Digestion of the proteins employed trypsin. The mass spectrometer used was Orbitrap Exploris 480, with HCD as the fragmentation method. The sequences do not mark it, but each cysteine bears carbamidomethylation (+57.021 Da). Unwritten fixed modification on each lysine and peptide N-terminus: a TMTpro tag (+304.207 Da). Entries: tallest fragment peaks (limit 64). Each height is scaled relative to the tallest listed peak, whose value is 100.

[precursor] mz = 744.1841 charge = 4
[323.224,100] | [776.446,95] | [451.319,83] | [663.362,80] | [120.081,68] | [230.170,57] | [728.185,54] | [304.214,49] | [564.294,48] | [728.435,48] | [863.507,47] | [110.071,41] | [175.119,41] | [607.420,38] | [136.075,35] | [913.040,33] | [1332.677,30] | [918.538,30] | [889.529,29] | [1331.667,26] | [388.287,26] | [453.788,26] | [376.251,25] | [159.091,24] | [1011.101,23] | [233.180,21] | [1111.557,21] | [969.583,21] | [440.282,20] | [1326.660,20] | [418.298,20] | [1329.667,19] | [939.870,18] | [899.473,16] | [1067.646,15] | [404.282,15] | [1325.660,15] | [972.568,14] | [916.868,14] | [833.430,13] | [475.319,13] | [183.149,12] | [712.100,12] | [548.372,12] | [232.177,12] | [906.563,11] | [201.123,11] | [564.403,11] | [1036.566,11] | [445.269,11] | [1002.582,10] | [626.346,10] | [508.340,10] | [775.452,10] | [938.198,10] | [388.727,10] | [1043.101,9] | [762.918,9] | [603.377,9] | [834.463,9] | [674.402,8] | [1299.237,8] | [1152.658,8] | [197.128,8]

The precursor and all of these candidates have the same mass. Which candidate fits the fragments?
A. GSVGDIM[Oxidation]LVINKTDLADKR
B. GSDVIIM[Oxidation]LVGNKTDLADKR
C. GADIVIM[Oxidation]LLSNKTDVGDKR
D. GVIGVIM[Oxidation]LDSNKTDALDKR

B fits best.

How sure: 99%
Explained peaks:
175.119: y1
304.214: y2++
453.788: y5++
564.294: b3
607.420: y2
663.362: b4
728.185: p-CH4SO++++
728.435: p-CH4SO++++ isotope
776.446: b5
863.507: y10++
889.529: b6
906.563: y5
913.040: y11++
969.583: y12++
972.568: b7-CH4SO
1011.101: y13-CH4SO++
1036.566: b7
1043.101: y13++